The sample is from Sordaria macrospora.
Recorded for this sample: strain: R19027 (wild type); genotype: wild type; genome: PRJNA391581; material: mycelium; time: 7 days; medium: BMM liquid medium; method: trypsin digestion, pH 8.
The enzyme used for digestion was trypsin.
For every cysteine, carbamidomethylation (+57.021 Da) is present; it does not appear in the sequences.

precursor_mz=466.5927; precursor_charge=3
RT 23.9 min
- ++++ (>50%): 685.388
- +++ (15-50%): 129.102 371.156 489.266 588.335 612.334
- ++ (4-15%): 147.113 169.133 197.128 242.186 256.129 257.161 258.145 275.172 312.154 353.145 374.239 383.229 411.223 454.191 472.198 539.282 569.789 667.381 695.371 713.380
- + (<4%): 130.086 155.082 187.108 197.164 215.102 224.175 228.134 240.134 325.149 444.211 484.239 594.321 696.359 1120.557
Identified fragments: 129.102 -> y1-H2O, 130.086 -> y1-NH3, 147.113 -> y1, 155.082 -> int PG, 169.133 -> int PV-CO, 187.108 -> int VD-CO, 197.128 -> int PV, 215.102 -> int VD, 224.175 -> b2-H2O, 228.134 -> int VQ, 242.186 -> b2, 256.129 -> int PGT, 257.161 -> y2-H2O, 258.145 -> y2-NH3, 275.172 -> y2, 312.154 -> int PVD, 371.156 -> int PGTD, 374.239 -> y3, 411.223 -> int PVDV, 489.266 -> y4, 539.282 -> int PVDVQ, 569.789 -> y11-H2O++, 588.335 -> y5, 594.321 -> b6-H2O, 612.334 -> b6, 667.381 -> y6-H2O, 685.388 -> y6, 695.371 -> b7-H2O, 696.359 -> b7-NH3, 713.380 -> b7
Rank 1: KLPGTDTPVDVQK
Probability: 99%
Alternative assignments: n/a
Molecular formula: C61H104N16O21; Calculated monoisotopic mass: 1396.7562 Da; Mass error: +0.1 ppm; Matched intensity: 91%; Bonds covered: 8 of 12; Residues whose order the peaks leave open: K1-L2, P3-D6